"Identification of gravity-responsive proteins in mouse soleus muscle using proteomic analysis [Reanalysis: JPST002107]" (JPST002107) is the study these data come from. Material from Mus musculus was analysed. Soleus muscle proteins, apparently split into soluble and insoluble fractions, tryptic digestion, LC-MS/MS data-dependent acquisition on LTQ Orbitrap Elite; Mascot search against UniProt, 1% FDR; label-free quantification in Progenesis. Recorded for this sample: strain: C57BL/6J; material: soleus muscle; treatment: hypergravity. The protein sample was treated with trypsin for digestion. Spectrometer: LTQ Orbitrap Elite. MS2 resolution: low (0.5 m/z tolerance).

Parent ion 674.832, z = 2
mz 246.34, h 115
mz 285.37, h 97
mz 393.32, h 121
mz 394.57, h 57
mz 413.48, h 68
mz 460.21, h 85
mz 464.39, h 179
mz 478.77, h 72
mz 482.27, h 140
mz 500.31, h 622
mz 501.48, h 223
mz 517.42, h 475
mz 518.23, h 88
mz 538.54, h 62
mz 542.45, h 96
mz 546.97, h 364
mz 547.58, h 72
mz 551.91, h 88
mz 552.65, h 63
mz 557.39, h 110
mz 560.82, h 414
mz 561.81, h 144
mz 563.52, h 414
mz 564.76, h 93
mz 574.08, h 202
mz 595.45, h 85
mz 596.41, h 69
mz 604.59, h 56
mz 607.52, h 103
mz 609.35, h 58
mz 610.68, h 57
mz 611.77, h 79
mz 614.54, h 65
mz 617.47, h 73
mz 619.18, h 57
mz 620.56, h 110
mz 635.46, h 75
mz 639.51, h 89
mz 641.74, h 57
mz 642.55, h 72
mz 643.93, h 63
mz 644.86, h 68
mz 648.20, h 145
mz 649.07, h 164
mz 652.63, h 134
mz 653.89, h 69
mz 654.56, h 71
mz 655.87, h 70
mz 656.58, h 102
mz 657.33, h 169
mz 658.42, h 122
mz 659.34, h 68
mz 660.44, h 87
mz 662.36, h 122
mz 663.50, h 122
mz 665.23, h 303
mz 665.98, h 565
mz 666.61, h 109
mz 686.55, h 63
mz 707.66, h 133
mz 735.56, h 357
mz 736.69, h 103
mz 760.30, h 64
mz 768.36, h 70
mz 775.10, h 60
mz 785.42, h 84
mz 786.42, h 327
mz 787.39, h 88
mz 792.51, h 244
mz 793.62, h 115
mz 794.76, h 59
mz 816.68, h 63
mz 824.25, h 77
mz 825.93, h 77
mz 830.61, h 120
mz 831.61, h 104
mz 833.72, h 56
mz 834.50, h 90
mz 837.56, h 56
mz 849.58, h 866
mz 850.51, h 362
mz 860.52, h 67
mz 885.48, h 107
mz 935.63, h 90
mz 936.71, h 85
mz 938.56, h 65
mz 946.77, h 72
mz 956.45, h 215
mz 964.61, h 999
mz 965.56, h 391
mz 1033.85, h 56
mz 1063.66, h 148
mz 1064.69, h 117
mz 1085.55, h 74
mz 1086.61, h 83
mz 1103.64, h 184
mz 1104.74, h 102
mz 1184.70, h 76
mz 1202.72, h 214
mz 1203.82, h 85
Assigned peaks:
246.34 → y2
393.32 → y3
464.39 → y4
563.52 → y5
735.56 → y7
792.51 → y8
849.58 → y9
964.61 → y10
546.97 → y11^2
500.31 → b4
557.39 → b5
786.42 → b8
885.48 → b9
956.45 → b10
1103.64 → b11
1202.72 → b12
482.27 → b4-H2O
768.36 → b8-H2O
938.56 → b10-H2O
1085.55 → b11-H2O
1086.61 → b11-NH3
1184.70 → b12-H2O
665.98 → prec-H2O^2
501.48 → b4 M+1
736.69 → y7 M+1
787.39 → b8 M+1
793.62 → y8 M+1
850.51 → y9 M+1
965.56 → y10 M+1
1104.74 → b11 M+1
1203.82 → b12 M+1
Rank 1: C[Pyro-carbamidomethyl]LKDGGGDVAFVK [favoured]